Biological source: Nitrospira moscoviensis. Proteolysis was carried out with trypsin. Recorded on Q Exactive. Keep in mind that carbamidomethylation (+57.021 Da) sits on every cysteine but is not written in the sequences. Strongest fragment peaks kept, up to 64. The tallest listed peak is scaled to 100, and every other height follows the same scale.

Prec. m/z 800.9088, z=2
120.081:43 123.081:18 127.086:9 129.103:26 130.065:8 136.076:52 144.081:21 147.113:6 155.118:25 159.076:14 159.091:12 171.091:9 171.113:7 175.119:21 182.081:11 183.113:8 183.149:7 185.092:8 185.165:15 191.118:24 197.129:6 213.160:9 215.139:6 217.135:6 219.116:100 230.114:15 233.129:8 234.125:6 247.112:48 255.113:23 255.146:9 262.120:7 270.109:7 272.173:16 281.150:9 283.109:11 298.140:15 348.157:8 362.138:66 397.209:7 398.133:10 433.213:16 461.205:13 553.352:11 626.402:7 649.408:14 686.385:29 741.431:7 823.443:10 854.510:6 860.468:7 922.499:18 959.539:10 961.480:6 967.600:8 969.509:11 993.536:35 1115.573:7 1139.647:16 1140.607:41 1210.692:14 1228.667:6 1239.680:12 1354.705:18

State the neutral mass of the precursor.
Using (m/z − 1.00728) × 2, the mass is 1599.803 Da.

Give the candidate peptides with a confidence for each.
M[+15.9949]VDVFASADRVIVY, probability 99%

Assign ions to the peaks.
219.116: a2 | 362.138: b3 | 136.076: imm. Y | 247.112: b2 | 120.081: imm. F | 1140.607: y10 | 993.536: y9 | 922.499: y8 | 1354.705: y12 | 433.213: a4 | 185.165: VI-28 internal | 230.114: ASA internal | 298.140: b3-64 | 159.076: AS internal | 649.408: y5 | 461.205: b4 | 1239.680: y11 | 182.081: y1 | 213.160: VI internal | 281.150: y2 | 183.113: b2-64 | 397.209: b4-64

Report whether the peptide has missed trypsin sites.
1, C-terminal to R10.

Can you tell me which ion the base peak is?
Peak m/z 219.116 -> a2: the first 2 residues (MV), charge 1+, minus CO.

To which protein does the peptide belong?
Uncharacterized protein (NITMOv2_4221, A0A0K2GI29), residues 168 to 181.